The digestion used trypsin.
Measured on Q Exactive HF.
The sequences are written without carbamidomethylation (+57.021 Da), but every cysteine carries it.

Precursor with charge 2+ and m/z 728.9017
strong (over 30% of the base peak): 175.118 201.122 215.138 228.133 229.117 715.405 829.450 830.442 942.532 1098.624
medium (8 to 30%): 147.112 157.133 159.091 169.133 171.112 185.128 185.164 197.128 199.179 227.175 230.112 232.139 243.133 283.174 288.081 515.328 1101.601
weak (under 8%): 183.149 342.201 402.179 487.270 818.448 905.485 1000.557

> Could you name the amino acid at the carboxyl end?
R = arginine.

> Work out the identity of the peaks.
y1 +R at 175.12 | y2 +G at 232.14 | y5 +GLL at 515.33 | y7 +AE at 715.41 | y8 +N at 829.45 | y9 +I at 942.53 | y11 +GV at 1098.62 | b2 +LG at 171.11 | b3 +G at 228.13 | int LL-CO at 199.18 | int LL at 227.18

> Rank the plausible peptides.
- LGGMGVINAEGLLGR 0.99

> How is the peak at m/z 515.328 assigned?
The m/z 515.328 peak is y5, meaning the last 5 residues (GLLGR), charge 1+.

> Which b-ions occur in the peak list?
b2 and b3.

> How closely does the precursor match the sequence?
m/z calculated: 728.9007. Resulting error: +1.4 ppm.